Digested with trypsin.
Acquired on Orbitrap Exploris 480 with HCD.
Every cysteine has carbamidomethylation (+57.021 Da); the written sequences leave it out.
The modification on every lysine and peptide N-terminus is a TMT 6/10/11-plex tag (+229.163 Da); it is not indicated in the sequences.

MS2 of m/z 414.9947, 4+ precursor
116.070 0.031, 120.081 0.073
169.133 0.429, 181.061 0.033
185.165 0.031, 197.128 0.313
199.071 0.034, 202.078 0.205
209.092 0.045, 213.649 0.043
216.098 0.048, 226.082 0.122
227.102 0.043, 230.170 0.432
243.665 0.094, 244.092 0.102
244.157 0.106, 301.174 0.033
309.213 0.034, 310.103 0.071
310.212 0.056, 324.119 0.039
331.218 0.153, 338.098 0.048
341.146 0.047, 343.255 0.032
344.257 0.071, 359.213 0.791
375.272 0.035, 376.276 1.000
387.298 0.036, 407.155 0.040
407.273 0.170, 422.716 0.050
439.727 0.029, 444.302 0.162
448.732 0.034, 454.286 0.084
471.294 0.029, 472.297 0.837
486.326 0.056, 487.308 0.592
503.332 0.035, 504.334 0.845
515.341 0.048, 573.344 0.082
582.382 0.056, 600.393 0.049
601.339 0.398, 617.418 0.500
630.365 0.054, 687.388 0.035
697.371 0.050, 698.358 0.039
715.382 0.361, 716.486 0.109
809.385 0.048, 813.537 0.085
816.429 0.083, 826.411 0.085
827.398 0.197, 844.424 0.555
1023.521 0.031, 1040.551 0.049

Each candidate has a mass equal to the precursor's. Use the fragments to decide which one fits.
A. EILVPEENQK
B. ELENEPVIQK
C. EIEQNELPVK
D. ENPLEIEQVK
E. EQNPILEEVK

Candidate B.

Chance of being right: 0.99
Fragment ions:
y1	376.28
y2	504.33
y3	617.42
y3 2+	309.21
y4	716.49
y5	813.54
y5 2+	407.27
b1	359.21
b2	472.30
b3	601.34
b4	715.38
b5	844.42
b7	1040.55
y2-H2O	486.33
y2-NH3	487.31
y2-NH3 2+	244.16
y3-NH3	600.39
b2-H2O	454.29
b4-H2O	697.37
b4-NH3	698.36
b5-H2O	826.41
b5-NH3	827.40
b7-NH3	1023.52
a1	331.22
a2	444.30
a3	573.34
a4	687.39
a5	816.43
int. PV-CO	169.13
int. PV	197.13
int. EP-H2O	209.09
int. EN-CO	216.10
int. EN-H2O	226.08
int. EP	227.10
int. EN	244.09
int. PVI	310.21
int. NEP	341.15
intact tag	230.17